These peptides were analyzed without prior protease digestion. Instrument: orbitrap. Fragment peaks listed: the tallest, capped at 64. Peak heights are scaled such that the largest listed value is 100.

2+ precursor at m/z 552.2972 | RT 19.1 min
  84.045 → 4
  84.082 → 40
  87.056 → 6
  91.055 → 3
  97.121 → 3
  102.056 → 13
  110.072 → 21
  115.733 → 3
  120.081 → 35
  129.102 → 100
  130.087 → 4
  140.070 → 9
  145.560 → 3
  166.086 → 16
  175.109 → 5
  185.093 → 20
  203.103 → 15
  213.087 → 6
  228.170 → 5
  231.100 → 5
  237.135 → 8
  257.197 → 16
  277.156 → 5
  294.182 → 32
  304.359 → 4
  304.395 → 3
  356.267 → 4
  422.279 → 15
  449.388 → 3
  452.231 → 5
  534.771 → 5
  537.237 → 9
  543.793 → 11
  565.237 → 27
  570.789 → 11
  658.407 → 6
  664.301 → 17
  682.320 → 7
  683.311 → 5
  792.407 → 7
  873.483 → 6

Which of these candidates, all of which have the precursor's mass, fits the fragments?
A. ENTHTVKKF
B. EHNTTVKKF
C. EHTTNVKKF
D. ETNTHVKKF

Candidate D. Ion types: b and y; matched: 4 for A, 4 for B, 4 for C and 6 for D.

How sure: 0.99
Peak labels: E-H2O immonium = 84.045; K-NH3 immonium = 84.082; N immonium = 87.056; a1 = 102.056; H immonium = 110.072; F immonium = 120.081; y1 = 166.086; a2 = 203.103; b2-H2O = 213.087; internal VK = 228.170; b2 = 231.100; internal HV = 237.135; internal KK = 257.197; y2-NH3 = 277.156; y2 = 294.182; internal VKK = 356.267; y3 = 422.279; parent-NH3++ = 543.793; b5-H2O = 565.237; y5 = 658.407; b6-H2O = 664.301; b6 = 682.320; b7-H2O = 792.407